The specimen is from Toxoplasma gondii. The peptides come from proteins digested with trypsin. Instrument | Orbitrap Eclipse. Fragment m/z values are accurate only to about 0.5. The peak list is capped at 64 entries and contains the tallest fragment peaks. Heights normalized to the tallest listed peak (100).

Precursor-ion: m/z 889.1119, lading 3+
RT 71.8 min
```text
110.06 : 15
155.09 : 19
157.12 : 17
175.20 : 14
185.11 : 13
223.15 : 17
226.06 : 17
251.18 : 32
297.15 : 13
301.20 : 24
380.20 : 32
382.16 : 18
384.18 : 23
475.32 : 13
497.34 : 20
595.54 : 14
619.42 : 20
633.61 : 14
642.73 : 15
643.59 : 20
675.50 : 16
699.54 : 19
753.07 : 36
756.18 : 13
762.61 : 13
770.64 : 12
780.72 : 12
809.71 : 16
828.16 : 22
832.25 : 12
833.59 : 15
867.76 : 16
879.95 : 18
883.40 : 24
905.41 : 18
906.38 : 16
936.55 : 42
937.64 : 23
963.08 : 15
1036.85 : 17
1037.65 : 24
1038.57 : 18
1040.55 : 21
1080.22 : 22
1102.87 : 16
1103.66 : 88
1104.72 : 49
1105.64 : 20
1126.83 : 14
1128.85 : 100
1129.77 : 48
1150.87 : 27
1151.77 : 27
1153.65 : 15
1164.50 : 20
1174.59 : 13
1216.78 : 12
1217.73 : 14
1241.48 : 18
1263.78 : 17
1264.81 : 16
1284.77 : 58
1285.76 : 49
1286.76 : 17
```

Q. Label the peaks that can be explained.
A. y22++ (1128.85) | y11+ (1103.66) | y11+ iso1 (1104.72) | y22+++ (753.07) | precursor-H2O+++ (883.40) | y21++ (1080.22) | y23++ (1164.50) | b13+ or y25++ (1241.48) | y18++ (905.41) | a2+ or y1-H2O+ (157.12) | y20++ (1036.85) | imm H (110.06) | y19++ (963.08) | y1+ (175.20) | b2+ (185.11) | y8+ (832.25) | y12+ (1216.78)

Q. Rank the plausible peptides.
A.
1. ALGPAPSFDAENAAHLPSSSSLVSSPR: 0.99